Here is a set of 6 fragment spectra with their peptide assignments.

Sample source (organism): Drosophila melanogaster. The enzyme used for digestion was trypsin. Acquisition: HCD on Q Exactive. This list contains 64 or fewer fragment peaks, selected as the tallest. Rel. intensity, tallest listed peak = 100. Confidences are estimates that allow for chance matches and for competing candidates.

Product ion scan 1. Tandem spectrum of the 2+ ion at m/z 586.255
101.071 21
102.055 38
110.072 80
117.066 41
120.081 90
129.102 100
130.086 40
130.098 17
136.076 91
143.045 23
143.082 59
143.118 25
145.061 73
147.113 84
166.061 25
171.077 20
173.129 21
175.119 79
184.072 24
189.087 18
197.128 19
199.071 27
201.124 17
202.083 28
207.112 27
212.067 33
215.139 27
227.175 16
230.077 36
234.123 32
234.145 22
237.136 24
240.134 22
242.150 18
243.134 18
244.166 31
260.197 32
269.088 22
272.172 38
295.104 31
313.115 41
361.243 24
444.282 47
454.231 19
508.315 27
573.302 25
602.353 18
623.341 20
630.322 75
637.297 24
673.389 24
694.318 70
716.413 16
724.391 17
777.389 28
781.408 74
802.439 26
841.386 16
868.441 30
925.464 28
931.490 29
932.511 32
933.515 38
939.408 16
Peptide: ESNFGSLM[Oxidation]DR (prob. 90%)
Species: Drosophila melanogaster
Precursor neutral mass: 1170.495 Da
Assignments: 120.081 -> imm(F), 175.119 -> y1, 630.322 -> y6-CH4SO, 694.318 -> y6, 313.115 -> b3-H2O, 102.055 -> a1, 777.389 -> y7-CH4SO, 199.071 -> b2-H2O, 573.302 -> y5-CH4SO, 637.297 -> y5, 189.087 -> a2, 841.386 -> y7

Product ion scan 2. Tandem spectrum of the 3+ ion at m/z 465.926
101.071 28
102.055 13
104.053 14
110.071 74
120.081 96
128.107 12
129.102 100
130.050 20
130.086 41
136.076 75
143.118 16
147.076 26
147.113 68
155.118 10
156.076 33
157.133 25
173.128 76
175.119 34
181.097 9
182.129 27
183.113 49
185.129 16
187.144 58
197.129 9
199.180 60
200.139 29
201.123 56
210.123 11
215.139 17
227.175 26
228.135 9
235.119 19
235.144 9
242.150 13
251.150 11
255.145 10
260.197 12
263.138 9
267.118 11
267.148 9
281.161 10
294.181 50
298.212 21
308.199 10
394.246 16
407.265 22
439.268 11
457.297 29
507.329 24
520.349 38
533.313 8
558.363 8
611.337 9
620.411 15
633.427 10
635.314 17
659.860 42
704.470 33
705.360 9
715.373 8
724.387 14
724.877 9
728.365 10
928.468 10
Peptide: LLAGLEEHSWLK (prob. 99%)
Species: Drosophila melanogaster
Precursor neutral mass: 1394.756 Da
Assignments: 129.102 -> y1-H2O, 110.071 -> imm(H), 147.113 -> y1, 199.180 -> a2, 130.086 -> y1-NH3, 227.175 -> b2, 298.212 -> b3, 102.055 -> imm(E), 260.197 -> y2, 533.313 -> y4

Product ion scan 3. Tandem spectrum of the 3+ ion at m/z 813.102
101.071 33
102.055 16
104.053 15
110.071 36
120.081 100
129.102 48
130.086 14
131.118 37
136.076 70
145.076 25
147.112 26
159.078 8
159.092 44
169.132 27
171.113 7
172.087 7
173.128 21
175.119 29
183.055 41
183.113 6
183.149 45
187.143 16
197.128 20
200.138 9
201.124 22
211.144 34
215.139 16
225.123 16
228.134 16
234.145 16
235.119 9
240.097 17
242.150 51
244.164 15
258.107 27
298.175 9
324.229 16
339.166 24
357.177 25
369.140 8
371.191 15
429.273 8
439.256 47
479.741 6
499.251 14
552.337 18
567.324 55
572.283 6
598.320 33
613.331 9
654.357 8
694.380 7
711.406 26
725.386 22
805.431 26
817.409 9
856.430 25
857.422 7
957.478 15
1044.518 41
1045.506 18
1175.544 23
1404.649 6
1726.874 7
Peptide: LQEQVLPILDLMSTMASPHVSK (prob. 99%)
Precursor neutral mass: 2436.284 Da
Assignments: 567.324 -> y5, 242.150 -> b2, 129.102 -> y1-H2O, 439.256 -> int. PILD, 1044.518 -> y10, 110.071 -> imm(H), 598.320 -> b5, 101.071 -> imm(Q), 147.112 -> y1, 711.406 -> b6, 856.430 -> y8, 357.177 -> int. EQV, 339.166 -> int. EQV-H2O, 1175.544 -> y11, 725.386 -> y7, 552.337 -> int. PILDL, 234.145 -> y2, 324.229 -> int. LPI, 225.123 -> b2-NH3, 102.055 -> imm(E), 104.053 -> imm(M), 957.478 -> y9, 371.191 -> b3, 499.251 -> b4, 130.086 -> y1-NH3, 654.357 -> y6, 1726.874 -> y16, 694.380 -> b6-NH3

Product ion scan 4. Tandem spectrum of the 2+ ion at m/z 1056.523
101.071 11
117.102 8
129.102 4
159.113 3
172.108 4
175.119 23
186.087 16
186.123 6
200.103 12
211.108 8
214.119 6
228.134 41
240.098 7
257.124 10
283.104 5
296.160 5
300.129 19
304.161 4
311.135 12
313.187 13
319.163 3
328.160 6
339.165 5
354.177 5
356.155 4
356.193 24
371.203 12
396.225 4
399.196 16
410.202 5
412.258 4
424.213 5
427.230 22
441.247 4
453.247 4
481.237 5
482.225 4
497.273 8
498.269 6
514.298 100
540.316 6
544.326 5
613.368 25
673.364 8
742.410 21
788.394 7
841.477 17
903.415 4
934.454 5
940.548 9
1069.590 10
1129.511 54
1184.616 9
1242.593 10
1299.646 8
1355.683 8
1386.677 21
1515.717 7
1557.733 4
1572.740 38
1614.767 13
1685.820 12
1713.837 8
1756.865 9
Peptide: VQQALGESDDEVVEVPIER (prob. 99%)
Species: Drosophila melanogaster
Precursor neutral mass: 2111.031 Da
Assignments: 514.298 -> y4, 228.134 -> b2, 1572.740 -> y14, 613.368 -> y5, 356.193 -> b3, 175.119 -> y1, 427.230 -> b4, 1386.677 -> y12, 742.410 -> y6, 841.477 -> y7, 313.187 -> int. QAL, 1685.820 -> y15, 200.103 -> int. QA, 101.071 -> imm(Q), 257.124 -> int. QQ, 1069.590 -> y9, 1756.865 -> y16, 940.548 -> y8, 1184.616 -> y10, 1299.646 -> y11, 211.108 -> b2-NH3, 497.273 -> y4-NH3, 1515.717 -> y13, 328.160 -> int. QQA, 540.316 -> b5, 339.165 -> b3-NH3, 410.202 -> b4-NH3, 934.454 -> y17-NH3++, 441.247 -> int. QQAL, 304.161 -> y2, 172.108 -> int. QA-CO

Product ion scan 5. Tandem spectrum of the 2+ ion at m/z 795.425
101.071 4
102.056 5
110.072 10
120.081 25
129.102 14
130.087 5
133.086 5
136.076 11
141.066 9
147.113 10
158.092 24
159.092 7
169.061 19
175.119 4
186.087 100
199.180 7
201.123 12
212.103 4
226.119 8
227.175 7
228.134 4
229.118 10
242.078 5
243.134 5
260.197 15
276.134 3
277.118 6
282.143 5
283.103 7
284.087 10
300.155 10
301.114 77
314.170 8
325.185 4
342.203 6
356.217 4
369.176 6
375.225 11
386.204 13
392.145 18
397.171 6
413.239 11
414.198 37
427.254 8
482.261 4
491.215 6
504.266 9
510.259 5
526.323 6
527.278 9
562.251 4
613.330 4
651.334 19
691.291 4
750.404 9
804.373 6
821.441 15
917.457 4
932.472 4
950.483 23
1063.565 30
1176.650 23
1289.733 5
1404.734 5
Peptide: NADIIIEAVFEDIK (prob. 99%)
Species: Drosophila melanogaster
Precursor neutral mass: 1588.835 Da
Assignments: 186.087 -> b2, 301.114 -> b3, 414.198 -> b4, 1063.565 -> y9, 120.081 -> imm(F), 158.092 -> a2, 950.483 -> y8, 1176.650 -> y10, 651.334 -> y5, 169.061 -> b2-NH3, 392.145 -> int. FED, 821.441 -> y7, 260.197 -> y2, 129.102 -> y1-H2O, 386.204 -> a4, 201.123 -> int. DI-CO, 413.239 -> int. ADII, 375.225 -> y3, 147.113 -> y1, 284.087 -> b3-NH3, 300.155 -> int. ADI, 229.118 -> int. DI, 504.266 -> y4, 750.404 -> y6, 527.278 -> b5, 314.170 -> int. IEA, 427.254 -> int. IIEA, 199.180 -> int. II-CO, 227.175 -> int. II, 283.103 -> b3-H2O, 491.215 -> int. VFED, 277.118 -> int. FE, 342.203 -> int. DII, 397.171 -> b4-NH3, 102.056 -> imm(E), 243.134 -> int. IE, 510.259 -> b5-NH3, 130.087 -> y1-NH3, 1289.733 -> y11, 932.472 -> y8-H2O, 356.217 -> int. IIE

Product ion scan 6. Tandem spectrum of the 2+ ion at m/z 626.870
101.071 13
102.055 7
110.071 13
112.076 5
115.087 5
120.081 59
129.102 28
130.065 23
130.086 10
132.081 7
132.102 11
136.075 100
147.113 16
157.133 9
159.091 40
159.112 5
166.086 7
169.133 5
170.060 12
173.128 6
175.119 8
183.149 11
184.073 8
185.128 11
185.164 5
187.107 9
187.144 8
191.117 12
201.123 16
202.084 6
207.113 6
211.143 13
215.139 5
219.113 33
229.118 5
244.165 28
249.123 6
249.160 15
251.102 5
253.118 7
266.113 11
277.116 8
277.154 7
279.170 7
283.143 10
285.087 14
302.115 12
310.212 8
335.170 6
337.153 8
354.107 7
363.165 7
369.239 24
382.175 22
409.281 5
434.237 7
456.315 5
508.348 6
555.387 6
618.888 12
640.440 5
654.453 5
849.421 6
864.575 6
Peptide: WDSPLVVVLPK (prob. 99%)
Species: Drosophila melanogaster
Precursor neutral mass: 1251.725 Da
Assignments: 159.091 -> imm(W), 129.102 -> y1-H2O, 244.165 -> y2, 147.113 -> y1, 302.115 -> b2, 130.086 -> y1-NH3, 555.387 -> y5, 654.453 -> y6, 456.315 -> y4